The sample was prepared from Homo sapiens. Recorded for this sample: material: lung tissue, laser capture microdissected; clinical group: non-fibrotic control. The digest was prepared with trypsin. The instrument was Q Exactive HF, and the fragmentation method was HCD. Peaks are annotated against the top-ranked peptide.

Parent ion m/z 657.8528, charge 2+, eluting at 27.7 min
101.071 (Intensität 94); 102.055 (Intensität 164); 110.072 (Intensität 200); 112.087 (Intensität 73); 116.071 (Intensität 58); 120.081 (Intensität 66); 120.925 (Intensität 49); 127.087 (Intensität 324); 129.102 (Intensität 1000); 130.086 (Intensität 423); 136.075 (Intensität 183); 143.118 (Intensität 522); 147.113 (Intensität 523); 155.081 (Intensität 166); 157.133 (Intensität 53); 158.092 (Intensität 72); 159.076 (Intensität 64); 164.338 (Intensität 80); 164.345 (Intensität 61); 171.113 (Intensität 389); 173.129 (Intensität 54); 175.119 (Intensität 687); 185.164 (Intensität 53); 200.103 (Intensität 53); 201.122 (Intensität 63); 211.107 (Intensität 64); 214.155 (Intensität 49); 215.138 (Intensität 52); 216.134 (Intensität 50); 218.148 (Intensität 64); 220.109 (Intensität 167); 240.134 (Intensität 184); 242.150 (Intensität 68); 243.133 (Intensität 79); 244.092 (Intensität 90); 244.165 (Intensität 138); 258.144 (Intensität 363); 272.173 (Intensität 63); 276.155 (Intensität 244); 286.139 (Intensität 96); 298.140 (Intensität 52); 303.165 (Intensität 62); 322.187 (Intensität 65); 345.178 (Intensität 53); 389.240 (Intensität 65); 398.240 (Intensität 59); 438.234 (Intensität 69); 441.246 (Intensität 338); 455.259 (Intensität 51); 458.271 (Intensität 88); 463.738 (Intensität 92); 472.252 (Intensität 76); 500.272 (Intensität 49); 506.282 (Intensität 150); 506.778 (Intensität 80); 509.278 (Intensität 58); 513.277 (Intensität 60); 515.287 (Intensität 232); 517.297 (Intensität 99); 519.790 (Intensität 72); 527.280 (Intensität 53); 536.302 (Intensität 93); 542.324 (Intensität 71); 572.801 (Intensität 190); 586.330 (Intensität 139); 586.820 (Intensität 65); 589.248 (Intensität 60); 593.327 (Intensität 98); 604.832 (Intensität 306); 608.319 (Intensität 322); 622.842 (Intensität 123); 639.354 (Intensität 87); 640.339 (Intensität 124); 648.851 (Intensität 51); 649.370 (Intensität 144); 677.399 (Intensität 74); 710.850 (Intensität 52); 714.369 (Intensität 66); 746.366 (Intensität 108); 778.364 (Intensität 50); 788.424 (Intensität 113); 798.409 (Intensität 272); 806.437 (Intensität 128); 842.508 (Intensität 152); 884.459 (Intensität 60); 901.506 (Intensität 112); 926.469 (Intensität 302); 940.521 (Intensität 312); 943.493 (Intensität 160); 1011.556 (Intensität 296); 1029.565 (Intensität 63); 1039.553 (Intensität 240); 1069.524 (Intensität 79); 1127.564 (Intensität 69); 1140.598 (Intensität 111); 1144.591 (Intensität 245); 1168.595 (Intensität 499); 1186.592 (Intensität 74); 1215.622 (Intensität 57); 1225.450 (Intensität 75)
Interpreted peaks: 101.07 [Imm-Q] | 102.06 [Imm-E] | 112.09 [Imm-R-17] | 129.10 [y1-18] | 130.09 [y1-17] | 143.12 [a2] | 147.11 [y1] | 171.11 [b2] | 214.16 [QL-28 internal] | 215.14 [LE-28 internal] | 242.15 [QL internal] | 243.13 [LE internal] | 244.09 [DQ internal] | 258.14 [a3] | 276.16 [y2] | 286.14 [b3] | 389.24 [y3] | 463.74 [b8^2] | 500.27 [y4-17] | 506.28 [y8-18^2] | 506.78 [y8-17^2] | 513.28 [DQLR internal] | 515.29 [y8^2] | 517.30 [y4] | 527.28 [b5] | 572.80 [y9^2] | 608.32 [y10^2] | 648.85 [parent-18^2] | 788.42 [y6] | 798.41 [b7] | 901.51 [y7] | 926.47 [b8] | 1011.56 [y8-18] | 1029.57 [y8] | 1039.55 [b9] | 1127.56 [y9-17] | 1140.60 [a10] | 1144.59 [y9] | 1168.60 [b10] | 1215.62 [y10]
Sequence: VADQLRDQLEK 0.99
Mods: none
Mass error: -2.2 ppm
Intensity explained: 54%
Bond coverage: 9 of 10
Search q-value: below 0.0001
Residues the ladder does not order: R6-D7